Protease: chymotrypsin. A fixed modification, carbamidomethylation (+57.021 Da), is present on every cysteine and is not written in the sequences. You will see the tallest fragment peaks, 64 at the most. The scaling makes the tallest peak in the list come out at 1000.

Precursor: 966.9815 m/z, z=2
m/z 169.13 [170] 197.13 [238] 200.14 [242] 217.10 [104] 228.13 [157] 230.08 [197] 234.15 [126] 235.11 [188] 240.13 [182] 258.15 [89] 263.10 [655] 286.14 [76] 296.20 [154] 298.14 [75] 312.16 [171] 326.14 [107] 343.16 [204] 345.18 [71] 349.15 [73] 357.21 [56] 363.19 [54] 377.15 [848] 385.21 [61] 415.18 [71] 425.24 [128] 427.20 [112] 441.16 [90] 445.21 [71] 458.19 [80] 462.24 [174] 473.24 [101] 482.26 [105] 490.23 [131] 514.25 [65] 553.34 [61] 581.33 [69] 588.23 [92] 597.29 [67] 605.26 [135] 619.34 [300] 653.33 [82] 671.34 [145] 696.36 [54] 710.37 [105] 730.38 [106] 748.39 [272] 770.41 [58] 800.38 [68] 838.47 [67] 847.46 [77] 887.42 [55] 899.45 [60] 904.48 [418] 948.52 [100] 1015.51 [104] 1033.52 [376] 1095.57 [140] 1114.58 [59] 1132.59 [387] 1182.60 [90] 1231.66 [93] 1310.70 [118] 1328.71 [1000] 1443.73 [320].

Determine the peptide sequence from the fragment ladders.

At charge 2+, a precursor m/z of 966.9815 gives a neutral mass of 1931.948 Da.

Start at 19.018 (water plus a proton) and follow the y series from the C-terminus:
y2 234.15: +215.13 = tentatively K + S, order unknown
y3 363.19: +129.04 = E
y5 619.34: +256.15 = tentatively K + Q, order unknown
y6 748.39: +129.05 = E
y7 847.46: +99.07 = V
y8 904.48: +57.02 = G
y9 1033.52: +129.04 = E
y10 1132.59: +99.07 = V
y11 1231.66: +99.07 = V
y12 1328.71: +97.05 = P
y13 1443.73: +115.02 = D
The gap from the last y ion to the whole peptide (MH+) is 489.23, which corresponds to an open gap

b ladder from the N-terminus, baseline proton = 1.007:
b2 263.10: +262.09 = tentatively D + F, or M + M, order unknown
b3 377.15: +114.05 = N
b4 490.23: +113.08 = L/I
b5 605.26: +115.03 = D

Putting the steps together: <gap 262.09>NLDPVVEGVE<gap 256.15>E<gap 215.13>. This is not a full sequence. Any L could be I.

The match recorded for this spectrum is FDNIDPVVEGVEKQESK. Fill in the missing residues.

262.09: FD, 262.095 by calculation
256.15: KQ, 256.154 by calculation
215.13: SK, 215.127 by calculation
Whole peptide: calculated 1931.948 Da, measured 1931.948.

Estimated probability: 0.99
Peak assignments:
| m/z | ion |
|---|---|
| 234.15 | y2 +SK |
| 363.19 | y3 +E |
| 619.34 | y5 +KQ |
| 748.39 | y6 +E |
| 847.46 | y7 +V |
| 904.48 | y8 +G |
| 1033.52 | y9 +E |
| 1132.59 | y10 +V |
| 1231.66 | y11 +V |
| 1328.71 | y12 +P |
| 1443.73 | y13 +D |
| 263.10 | b2 +FD |
| 377.15 | b3 +N |
| 490.23 | b4 +I |
| 605.26 | b5 +D |
| 345.18 | y3-H2O |
| 473.24 | y4-H2O |
| 730.38 | y6-H2O |
| 1015.51 | y9-H2O |
| 1114.58 | y10-H2O |
| 1310.70 | y12-H2O |
| 770.41 | y14-NH3++ |
| 588.23 | b5-NH3 |
| 235.11 | a2 |
| 349.15 | a3 |
| 462.24 | a4 |
| 169.13 | internal PV-CO |
| 197.13 | internal PV |
| 200.14 | internal NI-CO |
| 228.13 | internal NI |
| 230.08 | internal DN |
| 240.13 | internal EK-H2O |
| 258.15 | internal EK |
| 286.14 | internal VEG |
| 296.20 | internal PVV |
| 312.16 | internal DPV |
| 343.16 | internal DNI |
| 357.21 | internal VEK |
| 385.21 | internal VVEG |
| 415.18 | internal EGVE |
| 425.24 | internal IDPV |
| 458.19 | internal DNID |
| 482.26 | internal PVVEG |
| 581.33 | internal PVVEGV |